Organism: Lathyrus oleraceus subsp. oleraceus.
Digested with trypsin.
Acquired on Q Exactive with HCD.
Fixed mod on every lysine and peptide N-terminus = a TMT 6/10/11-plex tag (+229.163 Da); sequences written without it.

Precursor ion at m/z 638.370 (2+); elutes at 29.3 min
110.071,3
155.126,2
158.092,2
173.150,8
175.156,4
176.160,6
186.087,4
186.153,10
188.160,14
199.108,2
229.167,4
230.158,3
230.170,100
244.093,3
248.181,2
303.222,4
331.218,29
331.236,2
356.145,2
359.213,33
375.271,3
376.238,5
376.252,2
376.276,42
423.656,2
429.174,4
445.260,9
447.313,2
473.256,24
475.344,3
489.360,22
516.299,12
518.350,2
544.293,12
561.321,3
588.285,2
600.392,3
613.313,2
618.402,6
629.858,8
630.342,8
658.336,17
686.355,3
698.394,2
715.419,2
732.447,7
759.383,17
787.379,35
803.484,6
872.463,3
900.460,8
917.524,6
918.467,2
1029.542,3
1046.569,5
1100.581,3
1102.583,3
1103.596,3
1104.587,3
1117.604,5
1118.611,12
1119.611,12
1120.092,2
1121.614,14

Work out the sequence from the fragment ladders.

A neutral mass of 1274.725 Da follows from the precursor at m/z 638.370 with charge 2+.

The y-ion series, read from the C-terminus, with a start of 19.018 (water plus a proton):
y1 376.276: +357.258 = K(+229.16)
y2 489.360: +113.084 = L/I
y3 618.402: +129.042 = E
y4 732.447: +114.045 = N
y5 803.484: +71.037 = A
y6 917.524: +114.040 = N
Delta (MH+ - last y): 358.21 = E with the terminal +229.16

b series, N-terminal end first, starting from the mass of a proton (1.007):
b1 359.213: +358.206 = E with the terminal +229.16
b2 473.256: +114.043 = N
b3 544.293: +71.037 = A
b4 658.336: +114.043 = N
b5 787.379: +129.043 = E
b6 900.460: +113.081 = L/I
Beyond the last b ion, up to the whole peptide (MH+, less water): 357.26 = K(+229.16)

Calculated mass 1274.724 Da; matched peptide ENANEIK. These steps cannot tell L from I.

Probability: 0.98
Matched peaks: 230.170 (cleaved tag); 376.276 (y1); 787.379 (b5); 359.213 (b1); 331.218 (a1); 473.256 (b2); 489.360 (y2); 759.383 (a5); 658.336 (b4); 544.293 (b3); 516.299 (a3); 445.260 (a2); 900.460 (b6); 629.858 (precursor-17^2); 630.342 (a4); 732.447 (y4); 618.402 (y3); 917.524 (y6); 803.484 (y5); 186.087 (int(NA)); 429.174 (int(NANE)); 600.392 (y3-18); 244.093 (int(NE)); 872.463 (a6); 158.092 (int(NA-28)); 715.419 (y4-17)